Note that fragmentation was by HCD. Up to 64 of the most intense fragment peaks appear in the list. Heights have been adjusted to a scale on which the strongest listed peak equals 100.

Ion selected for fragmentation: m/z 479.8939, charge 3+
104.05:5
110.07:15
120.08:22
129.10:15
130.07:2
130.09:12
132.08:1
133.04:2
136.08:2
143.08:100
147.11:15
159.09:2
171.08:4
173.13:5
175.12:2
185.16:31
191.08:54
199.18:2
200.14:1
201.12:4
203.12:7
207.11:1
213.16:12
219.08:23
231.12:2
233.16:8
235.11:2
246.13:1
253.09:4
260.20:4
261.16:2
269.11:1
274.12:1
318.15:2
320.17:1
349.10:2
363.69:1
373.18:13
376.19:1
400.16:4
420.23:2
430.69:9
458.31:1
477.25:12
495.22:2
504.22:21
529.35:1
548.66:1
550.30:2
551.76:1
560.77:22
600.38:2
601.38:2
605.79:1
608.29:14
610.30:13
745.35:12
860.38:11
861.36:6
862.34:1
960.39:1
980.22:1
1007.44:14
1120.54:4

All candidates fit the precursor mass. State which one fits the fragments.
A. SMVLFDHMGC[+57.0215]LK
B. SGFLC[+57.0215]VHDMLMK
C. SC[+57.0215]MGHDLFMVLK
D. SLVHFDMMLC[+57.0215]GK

A. Totals of matched b and y ions: 16 for A, 1 for B, 2 for C and 4 for D.

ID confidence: almost certain
Interpreted peaks:
104.05  Imm-M
110.07  Imm-H
120.08  Imm-F
129.10  y1-H2O+
130.09  y1-NH3+
133.04  Imm-C(cam)
147.11  y1+
185.16  int VL-CO
191.08  a2+
203.12  int MV-CO
213.16  int VL
219.08  b2+
231.12  int MV
233.16  int LF-CO
246.13  int C[+57.0215]L-CO
253.09  int DH
260.20  y2+
261.16  int LF
269.11  int HM
274.12  int C[+57.0215]L
318.15  b3+
349.10  int MGC[+57.0215]
373.18  y6++
376.19  int LFD
400.16  int FDH
420.23  y3+
430.69  y7++
477.25  y4+
495.22  y8-H2O++
504.22  y8++
551.76  y9-H2O++
560.77  y9++
608.29  y5+
610.30  y10++
745.35  y6+
860.38  y7+
1007.44  y8+
1120.54  y9+